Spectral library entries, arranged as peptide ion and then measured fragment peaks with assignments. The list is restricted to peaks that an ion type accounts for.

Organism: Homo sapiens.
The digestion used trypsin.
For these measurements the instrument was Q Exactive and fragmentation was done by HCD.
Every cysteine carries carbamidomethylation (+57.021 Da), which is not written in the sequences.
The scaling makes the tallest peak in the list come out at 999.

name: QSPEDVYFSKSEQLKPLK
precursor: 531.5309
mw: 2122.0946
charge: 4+
m_z: [101.071, 120.081, 129.102, 130.086, 136.076, 147.113, 188.102, 198.087, 199.071, 216.097, 242.186, 260.197, 342.128, 345.140, 357.249, 424.182, 441.200, 458.222, 477.757, 478.008, 485.343, 489.943, 535.831, 539.207, 579.348, 636.669, 638.272, 652.880, 734.412, 942.559]
intensity: [84, 368, 999, 151, 692, 204, 83, 139, 62, 87, 90, 71, 252, 44, 324, 62, 89, 42, 141, 267, 61, 47, 63, 269, 172, 56, 109, 172, 144, 95]
assignment: ["a(1)", "imm F", "y(1)-H2O", "y(1)-NH3", "imm Y", "y(1)", "a(2)", "b(2)-H2O", "b(2)-NH3", "b(2)", "y(2)-H2O", "y(2)", "int PED", "int SEQ", "y(3)", "b(4)-H2O", "int PEDV", "int SEQL", "y(16)^4", "y(16)^4 M+1", "y(4)", "y(12)^3", "y(9)^2", "b(5)-H2O", "y(10)^2", "y(16)^3", "b(6)-H2O", "y(11)^2", "y(12)^2", "y(8)"]
Reliability: 99%

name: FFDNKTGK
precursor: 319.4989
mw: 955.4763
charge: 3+
m_z: [120.081, 129.102, 130.086, 141.065, 147.112, 159.076, 204.134, 235.107, 243.145, 263.101, 265.650, 267.148, 274.162, 305.182, 331.675, 405.210, 547.316, 662.345]
intensity: [999, 157, 35, 13, 45, 15, 21, 18, 12, 20, 15, 32, 18, 37, 15, 19, 39, 46]
assignment: ["imm F", "y(1)-H2O", "y(1)-NH3", "int TG-H2O", "y(1)", "int TG", "y(2)", "int FD-CO", "int NK", "int FD", "y(5)-NH3^2", "a(2)", "y(5)^2", "y(3)", "y(6)^2", "y(7)^2", "y(5)", "y(6)"]
Reliability: 99%